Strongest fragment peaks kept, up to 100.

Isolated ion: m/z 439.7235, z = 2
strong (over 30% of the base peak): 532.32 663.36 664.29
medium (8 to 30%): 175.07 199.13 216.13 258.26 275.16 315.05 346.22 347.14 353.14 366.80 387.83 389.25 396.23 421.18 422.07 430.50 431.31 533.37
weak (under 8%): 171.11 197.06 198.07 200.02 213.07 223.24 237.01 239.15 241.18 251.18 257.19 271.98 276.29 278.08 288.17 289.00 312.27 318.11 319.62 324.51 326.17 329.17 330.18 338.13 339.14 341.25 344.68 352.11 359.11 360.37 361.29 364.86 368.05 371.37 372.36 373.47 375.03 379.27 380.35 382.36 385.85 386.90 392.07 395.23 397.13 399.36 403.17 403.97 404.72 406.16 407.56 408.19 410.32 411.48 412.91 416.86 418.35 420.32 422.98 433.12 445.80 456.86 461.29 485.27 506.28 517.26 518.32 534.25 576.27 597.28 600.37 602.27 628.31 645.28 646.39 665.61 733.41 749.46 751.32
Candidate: SKMADAQK
P(correct): 0.99
Other contenders: none
Mods: none
Chemical formula: C35H63N11O13S
Calculated mass: 877.4328 Da
Backbone bonds with an ion: 7 of 7
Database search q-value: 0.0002
Precursor neutral mass: 877.432 Da
Residues whose order the peaks leave open: none
What each peak is:
y2+ 275.16
y3+ 346.22
y4+ 461.29
y5+ 532.32
y6+ 663.36
y7++ 396.23
b2+ 216.13
b3+ 347.14
b7++ 366.80
y6-H2O+ 645.28
b2-NH3+ 199.13
y5+ isotope 533.37
y6+ isotope 664.29

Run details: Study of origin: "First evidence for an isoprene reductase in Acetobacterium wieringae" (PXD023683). Sample conditions: organism: enrichment culture (Acetobacterium wieringae and Comamonas sp.); material: cells; medium: H2/bicarbonate minimal medium; treatment: isoprene; time: 10 days. The digestion used trypsin. Instrument: Orbitrap Fusion Lumos, HCD. Fragments were measured at unit resolution, so match them within 0.5 m/z.